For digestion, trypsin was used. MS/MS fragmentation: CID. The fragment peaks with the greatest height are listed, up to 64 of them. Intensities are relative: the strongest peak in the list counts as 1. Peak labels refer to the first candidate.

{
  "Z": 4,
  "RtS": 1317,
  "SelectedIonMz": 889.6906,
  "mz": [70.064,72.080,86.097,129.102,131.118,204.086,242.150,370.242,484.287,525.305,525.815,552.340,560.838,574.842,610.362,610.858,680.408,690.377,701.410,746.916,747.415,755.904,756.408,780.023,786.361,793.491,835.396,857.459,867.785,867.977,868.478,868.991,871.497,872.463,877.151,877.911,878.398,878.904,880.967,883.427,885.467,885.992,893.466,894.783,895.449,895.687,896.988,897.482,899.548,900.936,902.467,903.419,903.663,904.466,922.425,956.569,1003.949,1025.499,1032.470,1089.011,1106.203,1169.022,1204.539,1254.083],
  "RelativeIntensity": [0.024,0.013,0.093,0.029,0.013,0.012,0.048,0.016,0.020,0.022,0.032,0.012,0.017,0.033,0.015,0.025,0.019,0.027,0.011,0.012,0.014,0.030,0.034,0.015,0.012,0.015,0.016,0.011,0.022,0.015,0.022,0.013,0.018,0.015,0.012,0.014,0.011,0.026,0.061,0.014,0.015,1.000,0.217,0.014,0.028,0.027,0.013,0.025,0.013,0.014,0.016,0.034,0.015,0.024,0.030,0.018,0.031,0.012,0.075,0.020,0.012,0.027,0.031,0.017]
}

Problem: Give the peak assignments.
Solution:
| m/z | ion |
|---|---|
| 878.40 | y8 |
| 835.40 | y14 2+ |
| 878.90 | y15 2+ |
| 922.43 | y16 2+ |
| 1003.95 | y17 2+ |
| 1032.47 | y18 2+ |
| 1089.01 | y19 2+ |
| 1169.02 | y20 2+ |
| 1204.54 | y21 2+ |
| 1254.08 | y22 2+ |
| 242.15 | b2 |
| 370.24 | b3 |
| 484.29 | b4 |
| 680.41 | b6 |
| 793.49 | b7 |
| 525.31 | b9 2+ |
| 574.84 | b10 2+ |
| 610.36 | b11 2+ |
| 690.38 | b12 2+ |
| 746.92 | b13 2+ |
| 893.47 | b23 3+ |
| 129.10 | y1-H2O |
| 70.06 | imm. P |
| 72.08 | imm. V |
| 86.10 | imm. L/I |
| 747.42 | b13 2+ 13C |

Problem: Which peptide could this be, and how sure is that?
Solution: IQKNPVLQQVAC(cam)LGYSSVVNRYC(cam)SQTSAC(cam)PK
Posterior probability: 99%

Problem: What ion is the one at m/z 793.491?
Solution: m/z 793.491 is assigned as b7, that is, the first 7 residues (IQKNPVL), charge 1+.

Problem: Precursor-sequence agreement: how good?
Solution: The mass error is -2.8 ppm, as the calculated m/z is 889.6931.

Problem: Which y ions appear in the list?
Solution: y8, y14, y15, y16, y17, y18, y19, y20, y21 and y22.